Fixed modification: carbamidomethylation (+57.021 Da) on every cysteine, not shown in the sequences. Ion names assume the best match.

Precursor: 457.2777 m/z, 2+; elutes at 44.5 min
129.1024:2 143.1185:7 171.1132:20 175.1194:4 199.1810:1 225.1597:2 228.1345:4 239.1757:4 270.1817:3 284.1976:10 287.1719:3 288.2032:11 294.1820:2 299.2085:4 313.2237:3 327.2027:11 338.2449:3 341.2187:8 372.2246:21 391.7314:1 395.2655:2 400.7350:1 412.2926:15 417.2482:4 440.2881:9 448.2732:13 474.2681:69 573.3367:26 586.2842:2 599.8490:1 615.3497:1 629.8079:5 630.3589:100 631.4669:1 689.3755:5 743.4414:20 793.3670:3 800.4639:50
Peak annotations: 175.1194 (y1), 288.2032 (y2), 417.2482 (y3), 474.2681 (y4), 573.3367 (y5), 287.1719 (y5++), 630.3589 (y6), 743.4414 (y7), 372.2246 (y7++), 800.4639 (y8), 400.7350 (y8++), 171.1132 (b2), 284.1976 (b3), 341.2187 (b4), 440.2881 (b5), 391.7314 (y8-H2O++), 143.1185 (a2), 313.2237 (a4), 412.2926 (a5), 448.2732 (precursor-H2O++), 228.1345 (internal-GLG), 270.1817 (internal-LGV), 327.2027 (internal-GLGV)
Potential peptides:
1. LGLGVGELR - 99%
Formula: C40H72N12O12; Theoretical neutral mass: 912.5393 Da; Error: +1.7 ppm; Backbone bonds with an ion: 8 of 8; Protein's organism: Homo sapiens; Residues whose order the peaks leave open: none

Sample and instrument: The sample was taken from Homo sapiens. Frag. method: HCD.